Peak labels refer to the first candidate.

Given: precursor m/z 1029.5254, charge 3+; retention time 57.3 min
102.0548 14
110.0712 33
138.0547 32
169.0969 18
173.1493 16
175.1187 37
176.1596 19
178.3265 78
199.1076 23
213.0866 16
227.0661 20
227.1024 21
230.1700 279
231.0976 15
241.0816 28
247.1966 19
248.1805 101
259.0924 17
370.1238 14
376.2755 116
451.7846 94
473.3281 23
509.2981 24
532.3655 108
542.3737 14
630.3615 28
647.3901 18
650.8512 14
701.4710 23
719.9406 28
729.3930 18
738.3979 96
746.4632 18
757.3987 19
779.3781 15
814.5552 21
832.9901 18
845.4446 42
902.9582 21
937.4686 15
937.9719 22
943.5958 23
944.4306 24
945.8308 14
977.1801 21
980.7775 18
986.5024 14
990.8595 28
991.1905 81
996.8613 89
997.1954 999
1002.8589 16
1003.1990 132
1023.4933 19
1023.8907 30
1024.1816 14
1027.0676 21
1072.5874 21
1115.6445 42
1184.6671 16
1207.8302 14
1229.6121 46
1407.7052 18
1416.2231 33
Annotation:
376.2755  y_1
532.3655  y_3
647.3901  y_4
746.4632  y_5
451.7846  y_6^2
509.2981  y_7^2
630.3615  y_9^2
738.3979  y_11^2
845.4446  y_13^2
902.9582  y_14^2
701.4710  b_2
814.5552  b_3
943.5958  b_4
1115.6445  b_6
729.3930  y_11-H2O^2
937.4686  y_15-H3PO4^2
1023.4933  y_17-H3PO4^2
1184.6671  b_7-H3PO4
757.3987  b_10-H3PO4^2
986.5024  b_14-H3PO4^2
996.8613  precursor-H3PO4^3
102.0548  E immonium
230.1700  intact tag
937.9719  y_15-H3PO4^2 M+1
Sequence: (+229.16)-NK(+229.16)LEGDS(+79.97)DVDSELEDRVDGVK(+229.16), confident, 99%
PTMs: a TMT 6/10/11-plex tag on the N-terminus, a TMT 6/10/11-plex tag on K2, phosphorylation on S7 and a TMT 6/10/11-plex tag on K21
Monoisotopic mass: 3085.5425 Da
Bond coverage: 14 of 20
From protein: Unconventional myosin-XVIIIa (Myo18a, Q9JMH9)
Protein positions: 1960-1980
Species: Mus musculus

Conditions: The sample derives from Mus musculus. Conditions of this sample: strain: C57BL/6J; material: quadriceps muscle; extract: TiO2 phosphopeptide enrichment (acetyl-lysine flow-through); sex: male; mixed groups: young, aged, aged + Corylin, pooled reference. The protease here was trypsin. Which instrument? Orbitrap Fusion Lumos.